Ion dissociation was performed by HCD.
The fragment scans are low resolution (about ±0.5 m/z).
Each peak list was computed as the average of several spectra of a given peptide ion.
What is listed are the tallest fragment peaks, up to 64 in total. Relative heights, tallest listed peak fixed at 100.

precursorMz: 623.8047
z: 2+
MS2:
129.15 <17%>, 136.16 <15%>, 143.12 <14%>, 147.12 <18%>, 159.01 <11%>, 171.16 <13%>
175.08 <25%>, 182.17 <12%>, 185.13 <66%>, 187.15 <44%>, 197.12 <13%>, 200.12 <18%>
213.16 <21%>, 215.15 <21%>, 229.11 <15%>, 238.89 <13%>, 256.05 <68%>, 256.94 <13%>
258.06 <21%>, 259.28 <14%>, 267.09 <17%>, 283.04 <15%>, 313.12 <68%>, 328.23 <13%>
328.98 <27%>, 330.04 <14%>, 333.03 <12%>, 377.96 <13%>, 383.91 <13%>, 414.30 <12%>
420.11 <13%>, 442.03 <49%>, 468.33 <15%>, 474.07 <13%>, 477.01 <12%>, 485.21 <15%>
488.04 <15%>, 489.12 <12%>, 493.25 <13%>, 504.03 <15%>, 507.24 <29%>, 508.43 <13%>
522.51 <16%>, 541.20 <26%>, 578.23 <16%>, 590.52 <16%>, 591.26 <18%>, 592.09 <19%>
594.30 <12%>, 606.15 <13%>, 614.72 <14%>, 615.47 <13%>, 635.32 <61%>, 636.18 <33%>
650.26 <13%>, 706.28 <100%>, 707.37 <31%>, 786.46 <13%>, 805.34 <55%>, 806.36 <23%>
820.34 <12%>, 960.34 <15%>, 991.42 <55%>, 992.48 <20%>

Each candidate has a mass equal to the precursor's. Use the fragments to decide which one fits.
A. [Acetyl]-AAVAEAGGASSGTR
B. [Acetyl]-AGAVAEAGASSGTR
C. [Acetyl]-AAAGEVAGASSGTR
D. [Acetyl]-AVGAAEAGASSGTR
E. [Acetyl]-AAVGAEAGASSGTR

[Acetyl]-AAAGEVAGASSGTR, option C. Matched ions (b and y): 7 for A, 9 for B, 14 for C, 10 for D and 9 for E.

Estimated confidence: confident
Ion assignments: {"y1": 175.08, "b2": 185.13, "b3": 256.05, "y2-H2O": 258.06, "b4": 313.12, "y3": 333.03, "y4": 420.11, "b5": 442.03, "y5": 507.24, "y5 isotope": 508.43, "b6": 541.20, "y6": 578.23, "b7-H2O": 594.30, "prec-H2O^2+": 614.72, "y7": 635.32, "y7 isotope": 636.18, "y8": 706.28, "y8 isotope": 707.37, "y9": 805.34, "y9 isotope": 806.36, "y11": 991.42, "y11 isotope": 992.48}